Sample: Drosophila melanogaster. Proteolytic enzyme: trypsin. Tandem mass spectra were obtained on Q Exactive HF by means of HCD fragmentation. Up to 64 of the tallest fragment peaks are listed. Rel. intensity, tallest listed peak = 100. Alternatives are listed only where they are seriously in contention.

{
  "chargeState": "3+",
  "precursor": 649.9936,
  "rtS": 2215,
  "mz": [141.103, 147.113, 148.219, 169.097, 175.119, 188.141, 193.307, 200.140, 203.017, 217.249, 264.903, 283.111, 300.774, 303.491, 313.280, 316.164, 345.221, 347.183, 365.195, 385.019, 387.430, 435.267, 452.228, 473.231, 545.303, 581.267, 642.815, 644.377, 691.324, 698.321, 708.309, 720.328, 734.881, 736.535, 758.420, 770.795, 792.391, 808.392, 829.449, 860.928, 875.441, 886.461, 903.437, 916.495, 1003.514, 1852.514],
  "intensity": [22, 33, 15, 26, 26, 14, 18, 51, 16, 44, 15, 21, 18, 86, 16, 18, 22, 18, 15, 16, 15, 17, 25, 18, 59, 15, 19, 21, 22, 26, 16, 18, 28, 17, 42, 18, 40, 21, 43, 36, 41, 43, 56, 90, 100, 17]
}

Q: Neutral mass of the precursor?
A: The neutral mass is 1946.959 Da, from (m/z − 1.00728) × 3.

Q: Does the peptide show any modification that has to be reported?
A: The answer is no.

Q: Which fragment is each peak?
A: y1 175.119, y3 345.221, y5 545.303, y6 644.377, y7 758.420, y8 829.449, y9 916.495, y10 1003.514, y13²⁺ 642.815, y15²⁺ 734.881, y16²⁺ 792.391, y17²⁺ 860.928, b3 365.195, b8 808.392, b9²⁺ 473.231, b3-H2O 347.183, a2 200.140

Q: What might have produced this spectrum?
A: NLHDALSGHSSANVAEAVR (0.99)